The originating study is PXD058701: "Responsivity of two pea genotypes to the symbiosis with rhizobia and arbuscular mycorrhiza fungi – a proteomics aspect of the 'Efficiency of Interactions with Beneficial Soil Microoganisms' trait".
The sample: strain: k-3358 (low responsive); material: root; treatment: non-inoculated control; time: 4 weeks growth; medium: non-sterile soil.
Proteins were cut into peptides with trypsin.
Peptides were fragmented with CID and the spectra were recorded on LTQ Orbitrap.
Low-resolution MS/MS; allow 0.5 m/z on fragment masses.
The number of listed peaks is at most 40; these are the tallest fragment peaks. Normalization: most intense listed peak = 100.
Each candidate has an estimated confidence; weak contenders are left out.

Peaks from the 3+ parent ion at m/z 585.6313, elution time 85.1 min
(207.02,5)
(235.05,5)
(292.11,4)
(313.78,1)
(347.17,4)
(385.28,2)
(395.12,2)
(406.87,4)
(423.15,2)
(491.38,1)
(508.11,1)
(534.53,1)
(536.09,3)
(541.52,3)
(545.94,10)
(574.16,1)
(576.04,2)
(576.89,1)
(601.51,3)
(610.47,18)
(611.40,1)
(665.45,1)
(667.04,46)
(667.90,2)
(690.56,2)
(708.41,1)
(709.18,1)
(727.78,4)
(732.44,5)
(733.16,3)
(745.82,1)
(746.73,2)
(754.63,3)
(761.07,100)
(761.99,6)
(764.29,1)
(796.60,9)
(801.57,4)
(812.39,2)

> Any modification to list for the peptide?
No modification to report.

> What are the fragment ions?
406.87: y7++ | 545.94: y9++ +YD | 610.47: y10++ +E | 667.04: y11++ +L | 732.44: y12++ +M | 761.07: y13++ +G | 796.60: y14++ +A | 235.05: b2+ +YA | 292.11: b3+ +G | 536.09: b5+ +ML | 207.02: a2+ | 395.12: a4+

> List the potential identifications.
1. YAGMLEYDGELKLPR (0.99)

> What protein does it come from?
2,3-bisphosphoglycerate-independent phosphoglycerate mutase (KIW84_033850, A0A9D5B3P8, Pisum sativum), residues 315 to 329.